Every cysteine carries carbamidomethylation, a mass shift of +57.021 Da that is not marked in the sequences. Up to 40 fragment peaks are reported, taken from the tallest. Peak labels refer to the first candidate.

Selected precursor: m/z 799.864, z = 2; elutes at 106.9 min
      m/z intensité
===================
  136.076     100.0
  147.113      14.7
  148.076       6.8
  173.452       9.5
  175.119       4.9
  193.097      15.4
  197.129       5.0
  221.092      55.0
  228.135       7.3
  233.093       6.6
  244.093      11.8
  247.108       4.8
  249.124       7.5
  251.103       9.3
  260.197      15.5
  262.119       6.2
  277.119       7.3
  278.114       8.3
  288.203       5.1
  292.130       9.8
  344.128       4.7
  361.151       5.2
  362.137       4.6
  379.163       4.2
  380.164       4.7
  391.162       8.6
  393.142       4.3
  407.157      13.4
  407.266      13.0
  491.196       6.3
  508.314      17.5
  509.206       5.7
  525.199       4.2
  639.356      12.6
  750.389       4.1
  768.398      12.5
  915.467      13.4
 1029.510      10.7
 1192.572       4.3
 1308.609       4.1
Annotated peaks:
imm Y	136.076
y1	147.113
a2	193.097
b2	221.092
int(GAD)	244.093
int(TF)	249.124
y2	260.197
int(NF)	262.119
int(FE)	277.119
int(YN)	278.114
b3	292.130
int(EMT-H2O)	344.128
int(EMT)	362.137
a4	379.163
int(MTF)	380.164
int(NFE)	391.162
int(DYN)	393.142
b4	407.157
y3	407.266
y4	508.314
int(FEMT)	509.206
y5	639.356
y6-H2O	750.389
y6	768.398
y7	915.467
y8	1029.510
y9	1192.572
Best candidate: YGADYNFEMTFLK
Assignment confidence: secure
PTMs: none; Share of listed intensity explained: 83%; Bonds covered: 11 of 12; Source protein: 2-hydroxyacid dehydrogenase (FN0511, Q8RG11); Location: 22-34; Protein's organism: Fusobacterium nucleatum; Neutral mass: 1597.713 Da; Order not shown by the fragments: Y1-G2

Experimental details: The sample is from Fusobacterium nucleatum subsp. nucleatum ATCC 23726. Sample details: strain: ATCC 23726; material: cells; genome: NZ_CP028109.1. enzyme=trypsin. Spectra were acquired by HCD fragmentation; the instrument was Orbitrap Fusion.